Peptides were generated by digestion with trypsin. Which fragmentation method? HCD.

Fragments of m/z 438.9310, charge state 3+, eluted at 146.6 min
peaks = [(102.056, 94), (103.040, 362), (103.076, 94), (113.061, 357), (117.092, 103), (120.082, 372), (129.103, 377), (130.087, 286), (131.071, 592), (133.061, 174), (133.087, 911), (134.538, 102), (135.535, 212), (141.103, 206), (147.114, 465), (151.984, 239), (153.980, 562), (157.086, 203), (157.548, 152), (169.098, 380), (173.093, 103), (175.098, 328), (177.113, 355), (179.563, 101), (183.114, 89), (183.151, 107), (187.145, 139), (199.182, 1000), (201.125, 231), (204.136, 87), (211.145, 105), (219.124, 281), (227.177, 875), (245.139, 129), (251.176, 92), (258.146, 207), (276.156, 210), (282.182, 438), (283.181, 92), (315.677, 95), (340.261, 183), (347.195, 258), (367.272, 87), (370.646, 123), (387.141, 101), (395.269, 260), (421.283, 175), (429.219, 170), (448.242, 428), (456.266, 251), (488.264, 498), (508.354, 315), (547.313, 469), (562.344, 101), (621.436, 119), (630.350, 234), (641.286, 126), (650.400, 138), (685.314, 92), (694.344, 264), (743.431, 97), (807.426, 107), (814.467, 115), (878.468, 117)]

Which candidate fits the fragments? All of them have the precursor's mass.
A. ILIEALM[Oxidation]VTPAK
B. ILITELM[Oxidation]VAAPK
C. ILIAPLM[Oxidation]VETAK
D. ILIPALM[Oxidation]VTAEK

D, namely ILIPALM[Oxidation]VTAEK. Matches (b and y ions) = 4 for A, 4 for B, 10 for C and 13 for D.

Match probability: 99%
Fragment assignments: imm. E at 102.056, y1-H2O at 129.103, y1-NH3 at 130.087, y1 at 147.114, a2 at 199.182, b2 at 227.177, y2-H2O at 258.146, y2 at 276.156, int. IPA at 282.182, b3 at 340.261, y3 at 347.195, int. LIPA at 395.269, int. PALM[Oxidation] at 429.219, y4 at 448.242, y9-CH4SO++ at 456.266, y9++ at 488.264, b5 at 508.354, y5 at 547.313, b6 at 621.436, y6-CH4SO at 630.350, y6 at 694.344, y7-CH4SO at 743.431, y7 at 807.426, y8-CH4SO at 814.467, y8 at 878.468